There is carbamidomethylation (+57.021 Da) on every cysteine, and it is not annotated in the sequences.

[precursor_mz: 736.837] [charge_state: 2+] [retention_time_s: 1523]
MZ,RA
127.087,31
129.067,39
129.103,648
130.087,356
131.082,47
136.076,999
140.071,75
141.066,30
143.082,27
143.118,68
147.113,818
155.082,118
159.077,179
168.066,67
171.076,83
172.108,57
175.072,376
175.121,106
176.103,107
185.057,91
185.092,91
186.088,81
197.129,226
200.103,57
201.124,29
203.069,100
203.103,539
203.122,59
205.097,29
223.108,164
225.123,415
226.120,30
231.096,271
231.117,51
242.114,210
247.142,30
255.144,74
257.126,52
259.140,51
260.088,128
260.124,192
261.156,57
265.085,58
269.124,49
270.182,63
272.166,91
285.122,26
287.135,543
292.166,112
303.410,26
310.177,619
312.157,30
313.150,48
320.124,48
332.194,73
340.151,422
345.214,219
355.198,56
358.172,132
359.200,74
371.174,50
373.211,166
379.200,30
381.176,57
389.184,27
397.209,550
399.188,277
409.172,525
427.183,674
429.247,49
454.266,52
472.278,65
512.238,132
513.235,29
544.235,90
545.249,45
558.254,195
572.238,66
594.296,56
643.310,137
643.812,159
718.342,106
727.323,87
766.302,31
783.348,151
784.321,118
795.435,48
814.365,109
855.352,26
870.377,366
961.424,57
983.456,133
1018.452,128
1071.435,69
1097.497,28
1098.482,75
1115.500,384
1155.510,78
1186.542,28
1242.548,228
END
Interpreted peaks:
175.121  y1 +R
359.200  y3 +SP
783.348  y6 +TCY
870.377  y7 +S
983.456  y8 +I
1098.482  y9 +D
1155.510  y10 +G
1242.548  y11 +S
231.096  b2 +TE
255.144  y2-NH3
427.183  y7-NH3(2+)
203.103  a2
260.088  int SGD
136.076  imm. Y
Peptide call: TESGDISTCYSPR, probability 0.90
Mods: only the fixed ones
Molecular formula: C59H93N17O25S
Explained intensity: 25%
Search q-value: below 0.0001
Source protein: Rho guanine nucleotide exchange factor 12 (ARHGEF12, M3X136)
Position in protein: 1317-1329
Protein's organism: Felis catus
Neutral mass: 1471.659 Da
Stretches of unproven order: T1-E2, T8-Y10, S11-P12

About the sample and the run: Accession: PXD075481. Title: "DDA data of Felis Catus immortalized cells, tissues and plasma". Derived from Felis catus. Cleaved with trypsin. MS/MS on Q Exactive HF, fragmentation by HCD.